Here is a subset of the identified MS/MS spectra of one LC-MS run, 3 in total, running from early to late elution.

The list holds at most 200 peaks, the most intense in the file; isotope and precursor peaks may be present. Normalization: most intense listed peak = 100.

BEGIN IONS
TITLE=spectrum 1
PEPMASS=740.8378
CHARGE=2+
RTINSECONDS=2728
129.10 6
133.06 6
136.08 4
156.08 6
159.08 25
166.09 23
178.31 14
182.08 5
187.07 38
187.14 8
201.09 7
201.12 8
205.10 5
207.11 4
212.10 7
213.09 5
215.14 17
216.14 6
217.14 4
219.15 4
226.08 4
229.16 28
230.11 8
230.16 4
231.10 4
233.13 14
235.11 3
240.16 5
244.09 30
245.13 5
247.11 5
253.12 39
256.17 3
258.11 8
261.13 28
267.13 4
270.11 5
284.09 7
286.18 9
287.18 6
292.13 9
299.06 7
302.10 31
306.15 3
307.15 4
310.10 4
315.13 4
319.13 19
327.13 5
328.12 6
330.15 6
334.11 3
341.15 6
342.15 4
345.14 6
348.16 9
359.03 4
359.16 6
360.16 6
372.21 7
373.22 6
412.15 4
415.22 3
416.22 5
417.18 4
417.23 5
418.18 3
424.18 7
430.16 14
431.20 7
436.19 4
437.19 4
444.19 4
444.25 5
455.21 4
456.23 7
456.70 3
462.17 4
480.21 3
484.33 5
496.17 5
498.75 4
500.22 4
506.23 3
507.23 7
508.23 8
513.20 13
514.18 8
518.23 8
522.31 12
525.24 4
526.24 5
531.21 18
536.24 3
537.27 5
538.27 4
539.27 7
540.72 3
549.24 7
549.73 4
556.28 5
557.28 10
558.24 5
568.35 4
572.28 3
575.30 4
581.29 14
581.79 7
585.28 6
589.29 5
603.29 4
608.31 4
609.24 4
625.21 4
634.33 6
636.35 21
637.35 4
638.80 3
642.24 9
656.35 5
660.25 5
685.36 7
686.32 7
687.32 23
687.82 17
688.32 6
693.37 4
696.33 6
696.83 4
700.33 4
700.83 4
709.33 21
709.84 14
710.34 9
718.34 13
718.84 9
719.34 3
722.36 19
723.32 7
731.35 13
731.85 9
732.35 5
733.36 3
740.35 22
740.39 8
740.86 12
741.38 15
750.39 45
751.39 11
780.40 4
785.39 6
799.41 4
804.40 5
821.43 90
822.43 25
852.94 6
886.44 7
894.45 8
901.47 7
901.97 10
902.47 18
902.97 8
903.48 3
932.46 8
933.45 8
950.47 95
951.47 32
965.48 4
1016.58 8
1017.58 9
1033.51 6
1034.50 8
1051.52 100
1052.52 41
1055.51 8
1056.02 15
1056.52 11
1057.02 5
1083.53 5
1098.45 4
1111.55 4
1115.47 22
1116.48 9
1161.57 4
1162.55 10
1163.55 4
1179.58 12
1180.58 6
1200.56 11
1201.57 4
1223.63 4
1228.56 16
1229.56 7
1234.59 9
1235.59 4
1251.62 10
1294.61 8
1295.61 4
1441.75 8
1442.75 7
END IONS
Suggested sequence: DADQTEANNRISF (prob. 99%)
Modifications: none
Calculated monoisotopic mass: 1479.6590 Da
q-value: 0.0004
Observed mass: 1479.661 Da
Residues whose order the peaks leave open: D1-A2
Interpreted peaks: a2 = 159.08 | y1 = 166.09 | b2 = 187.07 | EA internal = 201.09 | IS internal = 201.12 | QT-H2O internal = 212.10 | TE-H2O internal = 213.09 | QT internal = 230.11 | TE internal = 231.10 | y2-H2O = 235.11 | DQ internal = 244.09 | y2 = 253.12 | b3-H2O = 284.09 | b3 = 302.10 | ADQ internal = 315.13 | DQT-H2O internal = 327.13 | QTE-H2O internal = 341.15 | DQT internal = 345.14 | QTE internal = 359.16 | b4-H2O = 412.15 | b4 = 430.16 | ANNR internal = 456.23 | b5-H2O = 513.20 | b5-NH3 = 514.18 | y4 = 522.31 | b5 = 531.21 | b10-H2O++ = 549.24 | b10-H2O++ M+1 = 549.73 | b10++ = 558.24 | y10-H2O++ = 581.29 | y10-H2O++ M+1 = 581.79 | y5 = 636.35 | y5 M+1 = 637.35 | y11-H2O++ = 638.80 | b6-H2O = 642.24 | b6 = 660.25 | y6-NH3 = 733.36 | y6 = 750.39 | y6 M+1 = 751.39 | y7-NH3 = 804.40 | y7 = 821.43 | y7 M+1 = 822.43 | y8-H2O = 932.46 | y8-NH3 = 933.45 | y8 = 950.47 | y8 M+1 = 951.47 | y9-H2O = 1033.51 | y9-NH3 = 1034.50 | y9 = 1051.52 | y9 M+1 = 1052.52 | b10-NH3 = 1098.45 | b10 = 1115.47 | b10 M+1 = 1116.48 | y10-H2O = 1161.57 | y10-NH3 = 1162.55 | y10-NH3 M+1 = 1163.55 | y10 = 1179.58 | y10 M+1 = 1180.58 | a11 = 1200.56 | a11 M+1 = 1201.57 | b11 = 1228.56 | b11 M+1 = 1229.56 | y11 = 1294.61 | y11 M+1 = 1295.61
Further peaks fit a co-eluting peptide: VFGPDANSGQVARY, 2+, precursor 740.86. Ions: y1 = 182.08 | y6 = 693.37 | y7 = 780.40 | y8 = 894.45 | y9 = 965.48 | y12 = 1234.59

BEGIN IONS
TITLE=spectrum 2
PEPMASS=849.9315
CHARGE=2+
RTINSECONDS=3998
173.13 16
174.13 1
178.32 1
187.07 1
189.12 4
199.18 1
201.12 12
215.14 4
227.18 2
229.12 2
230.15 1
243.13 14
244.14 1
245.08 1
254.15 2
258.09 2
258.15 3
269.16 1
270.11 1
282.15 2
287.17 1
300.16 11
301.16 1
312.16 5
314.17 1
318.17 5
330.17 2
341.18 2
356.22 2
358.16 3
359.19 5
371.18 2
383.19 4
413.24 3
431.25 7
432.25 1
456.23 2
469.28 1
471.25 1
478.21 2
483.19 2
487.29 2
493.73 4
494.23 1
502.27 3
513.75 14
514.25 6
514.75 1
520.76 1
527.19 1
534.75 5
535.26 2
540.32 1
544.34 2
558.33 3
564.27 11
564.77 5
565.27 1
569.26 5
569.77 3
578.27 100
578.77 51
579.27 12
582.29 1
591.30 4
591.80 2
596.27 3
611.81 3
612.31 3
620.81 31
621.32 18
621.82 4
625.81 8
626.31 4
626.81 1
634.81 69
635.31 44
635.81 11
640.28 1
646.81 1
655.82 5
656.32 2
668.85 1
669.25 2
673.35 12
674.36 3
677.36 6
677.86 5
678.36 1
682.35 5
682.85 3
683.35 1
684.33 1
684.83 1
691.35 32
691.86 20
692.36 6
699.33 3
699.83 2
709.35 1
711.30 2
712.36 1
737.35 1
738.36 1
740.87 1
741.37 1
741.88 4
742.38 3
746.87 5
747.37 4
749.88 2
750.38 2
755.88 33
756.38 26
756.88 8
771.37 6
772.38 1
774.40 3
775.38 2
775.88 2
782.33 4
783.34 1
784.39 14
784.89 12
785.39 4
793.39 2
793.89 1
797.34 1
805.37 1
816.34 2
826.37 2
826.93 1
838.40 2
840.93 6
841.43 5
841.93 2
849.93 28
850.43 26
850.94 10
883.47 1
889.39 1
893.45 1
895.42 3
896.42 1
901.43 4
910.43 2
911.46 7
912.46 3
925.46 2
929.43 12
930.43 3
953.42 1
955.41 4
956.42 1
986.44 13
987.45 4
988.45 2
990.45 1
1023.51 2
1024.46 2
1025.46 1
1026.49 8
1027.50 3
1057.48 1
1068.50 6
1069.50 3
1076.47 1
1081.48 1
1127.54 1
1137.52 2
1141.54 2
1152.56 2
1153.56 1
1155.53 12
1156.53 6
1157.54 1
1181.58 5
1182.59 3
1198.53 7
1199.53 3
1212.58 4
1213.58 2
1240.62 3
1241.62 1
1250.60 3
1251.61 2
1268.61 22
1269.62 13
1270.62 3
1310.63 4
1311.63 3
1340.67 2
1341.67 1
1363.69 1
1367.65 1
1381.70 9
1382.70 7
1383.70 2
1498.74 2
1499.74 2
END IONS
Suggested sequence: SLGTKADTHDEILEGL (prob. 99%)
Modifications: none
Calculated monoisotopic mass: 1697.8472 Da
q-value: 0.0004
Observed mass: 1697.848 Da
Residues whose order the peaks leave open: S1-L2
Interpreted peaks: a2 = 173.13 | a2 M+1 = 174.13 | AD internal = 187.07 | y2 = 189.12 | IL-CO internal = 199.18 | b2 = 201.12 | EI-CO internal = 215.14 | IL internal = 227.18 | a3 = 230.15 | EI internal = 243.13 | EI internal M+1 = 244.14 | DE internal = 245.08 | b3 = 258.15 | GTK-H2O internal = 269.16 | GTK internal = 287.17 | y3-H2O = 300.16 | y3-H2O M+1 = 301.16 | y3 = 318.17 | b4-H2O = 341.18 | EIL internal = 356.22 | DEI internal = 358.16 | b4 = 359.19 | y4-H2O = 413.24 | y4 = 431.25 | y4 M+1 = 432.25 | b9++ = 456.23 | b5-H2O = 469.28 | DEIL internal = 471.25 | THDE internal = 483.19 | b5 = 487.29 | b10++ = 513.75 | b10++ M+1 = 514.25 | b10++ M+2 = 514.75 | b6-H2O = 540.32 | y5 = 544.34 | b6 = 558.33 | b11-H2O++ = 569.26 | b11-H2O++ M+1 = 569.77 | b11++ = 578.27 | b11++ M+1 = 578.77 | b11++ M+2 = 579.27 | b12-H2O++ = 625.81 | b12-H2O++ M+1 = 626.31 | b12-H2O++ M+2 = 626.81 | b12++ = 634.81 | b12++ M+1 = 635.31 | b12++ M+2 = 635.81 | b7 = 673.35 | b7 M+1 = 674.36 | b13-H2O++ = 682.35 | b13-H2O++ M+1 = 682.85 | b13-H2O++ M+2 = 683.35 | b13++ = 691.35 | b13++ M+1 = 691.86 | b13++ M+2 = 692.36 | y13-H2O++ = 712.36 | y14-H2O++ = 740.87 | y14-H2O++ M+1 = 741.37 | b14-H2O++ = 746.87 | b14-H2O++ M+1 = 747.37 | y14++ = 749.88 | y14++ M+1 = 750.38 | b14++ = 755.88 | b14++ M+1 = 756.38 | b14++ M+2 = 756.88 | b8 = 774.40 | b15-H2O++ = 775.38 | b15-H2O++ M+1 = 775.88 | b15++ = 784.39 | b15++ M+1 = 784.89 | b15++ M+2 = 785.39 | parent-H2O++ = 840.93 | parent-H2O++ M+1 = 841.43 | parent-H2O++ M+2 = 841.93 | parent++ = 849.93 | parent++ M+1 = 850.43 | parent++ M+2 = 850.94 | a9 = 883.47 | b9-H2O = 893.45 | b9 = 911.46 | b9 M+1 = 912.46 | y8 = 925.46 | b10 = 1026.49 | b10 M+1 = 1027.50 | a11 = 1127.54 | b11-H2O = 1137.52 | y10 = 1141.54 | b11 = 1155.53 | b11 M+1 = 1156.53 | b11 M+2 = 1157.54 | y11 = 1212.58 | y11 M+1 = 1213.58 | a12 = 1240.62 | a12 M+1 = 1241.62 | b12-H2O = 1250.60 | b12-H2O M+1 = 1251.61 | b12 = 1268.61 | b12 M+1 = 1269.62 | b12 M+2 = 1270.62 | y12 = 1340.67 | y12 M+1 = 1341.67 | b13-H2O = 1363.69 | b13 = 1381.70 | b13 M+1 = 1382.70 | b13 M+2 = 1383.70 | y14 = 1498.74 | y14 M+1 = 1499.74

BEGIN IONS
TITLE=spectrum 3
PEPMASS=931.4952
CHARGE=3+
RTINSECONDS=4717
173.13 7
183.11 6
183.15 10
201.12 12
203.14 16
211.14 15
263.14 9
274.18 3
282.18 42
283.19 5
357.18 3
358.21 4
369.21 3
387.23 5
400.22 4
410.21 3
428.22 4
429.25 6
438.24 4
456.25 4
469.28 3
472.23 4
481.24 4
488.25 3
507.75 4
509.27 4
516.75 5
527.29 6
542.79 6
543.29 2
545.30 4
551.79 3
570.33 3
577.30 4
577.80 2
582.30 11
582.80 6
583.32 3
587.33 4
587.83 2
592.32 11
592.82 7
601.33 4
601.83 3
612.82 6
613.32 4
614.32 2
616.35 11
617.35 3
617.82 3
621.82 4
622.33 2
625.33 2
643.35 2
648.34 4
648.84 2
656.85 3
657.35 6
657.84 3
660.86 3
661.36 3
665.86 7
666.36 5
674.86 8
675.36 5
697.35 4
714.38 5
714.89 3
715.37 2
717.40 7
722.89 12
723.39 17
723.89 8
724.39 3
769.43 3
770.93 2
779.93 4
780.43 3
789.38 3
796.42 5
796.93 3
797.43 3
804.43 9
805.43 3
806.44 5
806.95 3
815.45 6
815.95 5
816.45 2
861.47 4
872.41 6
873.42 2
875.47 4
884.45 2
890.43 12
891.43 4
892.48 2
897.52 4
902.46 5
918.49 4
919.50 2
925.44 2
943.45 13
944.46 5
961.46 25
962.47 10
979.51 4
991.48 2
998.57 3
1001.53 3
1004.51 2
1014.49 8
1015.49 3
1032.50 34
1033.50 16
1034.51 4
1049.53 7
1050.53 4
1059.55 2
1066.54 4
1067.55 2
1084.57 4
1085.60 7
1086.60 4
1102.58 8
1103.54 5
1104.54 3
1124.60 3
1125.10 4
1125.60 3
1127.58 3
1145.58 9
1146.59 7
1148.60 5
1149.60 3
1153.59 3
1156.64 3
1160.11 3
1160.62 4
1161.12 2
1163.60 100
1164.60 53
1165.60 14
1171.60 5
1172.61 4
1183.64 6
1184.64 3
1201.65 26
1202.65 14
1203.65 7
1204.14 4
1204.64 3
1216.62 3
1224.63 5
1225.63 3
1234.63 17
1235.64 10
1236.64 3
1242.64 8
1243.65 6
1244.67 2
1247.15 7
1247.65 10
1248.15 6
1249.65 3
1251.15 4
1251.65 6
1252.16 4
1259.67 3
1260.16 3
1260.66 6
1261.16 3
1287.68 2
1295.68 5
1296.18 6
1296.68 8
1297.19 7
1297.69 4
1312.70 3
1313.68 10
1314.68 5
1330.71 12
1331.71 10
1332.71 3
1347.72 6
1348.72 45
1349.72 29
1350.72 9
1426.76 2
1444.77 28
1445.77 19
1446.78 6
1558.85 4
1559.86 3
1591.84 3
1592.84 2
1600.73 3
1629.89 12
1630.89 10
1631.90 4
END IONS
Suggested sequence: VTVSSASTKGPSVFPLAPSSKSTSGGTAAL (prob. 99%)
Modifications: none
Calculated monoisotopic mass: 2791.4604 Da
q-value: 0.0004
Observed mass: 2791.464 Da
Residues whose order the peaks leave open: V1-T2, S7-K9, P11-S12, K21-T27, A29-L30
Interpreted peaks: a2 = 173.13 | b2-H2O = 183.11 | PL-CO internal = 183.15 | b2 = 201.12 | y2 = 203.14 | PL internal = 211.14 | y3 = 274.18 | b3-H2O = 282.18 | b3-H2O M+1 = 283.19 | FPL internal = 358.21 | b4-H2O = 369.21 | b4 = 387.23 | PSSK internal = 400.22 | FPLA internal = 429.25 | b5-H2O = 456.25 | b6-H2O = 527.29 | b12-H2O++ = 542.79 | b12-H2O++ M+1 = 543.29 | b6 = 545.30 | b12++ = 551.79 | y13++ = 582.30 | y13++ M+1 = 582.80 | b13-H2O++ = 592.32 | b13-H2O++ M+1 = 592.82 | b13++ = 601.33 | b13++ M+1 = 601.83 | y14++ = 617.82 | b14-H2O++ = 665.86 | b14-H2O++ M+1 = 666.36 | b14++ = 674.86 | b14++ M+1 = 675.36 | b15-H2O++ = 714.38 | b15-H2O++ M+1 = 714.89 | b8-H2O = 715.37 | y16++ = 722.89 | b15++ = 723.39 | b15++ M+1 = 723.89 | b15++ M+2 = 724.39 | b16-H2O++ = 770.93 | b16++ = 779.93 | b16++ M+1 = 780.43 | y17++ = 796.42 | y17++ M+1 = 796.93 | y17++ M+2 = 797.43 | b17-H2O++ = 806.44 | b17-H2O++ M+1 = 806.95 | b17++ = 815.45 | b17++ M+1 = 815.95 | b17++ M+2 = 816.45 | b9 = 861.47 | y10 = 892.48 | b10 = 918.49 | b10 M+1 = 919.50 | y11 = 979.51 | y12 = 1066.54 | y12 M+1 = 1067.55 | b12-H2O = 1084.57 | b12 = 1102.58 | y24++ = 1124.60 | y24++ M+1 = 1125.10 | y24++ M+2 = 1125.60 | y13-H2O = 1145.58 | y13-H2O M+1 = 1146.59 | y25++ = 1160.11 | y25++ M+1 = 1160.62 | y25++ M+2 = 1161.12 | y13 = 1163.60 | y13 M+1 = 1164.60 | y13 M+2 = 1165.60 | b13-H2O = 1183.64 | b13-H2O M+1 = 1184.64 | b13 = 1201.65 | b13 M+1 = 1202.65 | b13 M+2 = 1203.65 | b13 M+3 = 1204.64 | y14-H2O = 1216.62 | y14 = 1234.63 | y14 M+1 = 1235.64 | y14 M+2 = 1236.64 | y27++ = 1247.15 | y27++ M+1 = 1247.65 | y27++ M+2 = 1248.15 | b27-H2O++ = 1251.15 | b27-H2O++ M+1 = 1251.65 | b27-H2O++ M+2 = 1252.16 | y28-H2O++ = 1287.68 | b28++ = 1295.68 | b28++ M+1 = 1296.18 | b28++ M+2 = 1296.68 | b28++ M+3 = 1297.19 | b14-H2O = 1330.71 | b14-H2O M+1 = 1331.71 | b14-H2O M+2 = 1332.71 | y15 = 1347.72 | b14 = 1348.72 | b14 M+1 = 1349.72 | b14 M+2 = 1350.72 | y16-H2O = 1426.76 | y16 = 1444.77 | y16 M+1 = 1445.77 | y16 M+2 = 1446.78 | b16 = 1558.85 | b16 M+1 = 1559.86 | y17 = 1591.84 | y17 M+1 = 1592.84 | b17 = 1629.89 | b17 M+1 = 1630.89 | b17 M+2 = 1631.90

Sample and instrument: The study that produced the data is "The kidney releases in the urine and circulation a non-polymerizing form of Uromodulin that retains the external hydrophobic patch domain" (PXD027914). Taxon: Homo sapiens. Conditions of this sample: method: Orbitrap Fusion Lumos, chymotrypsin digest, EThcD. Digestion protease: chymotrypsin. For these spectra the fragmentation method was HCD.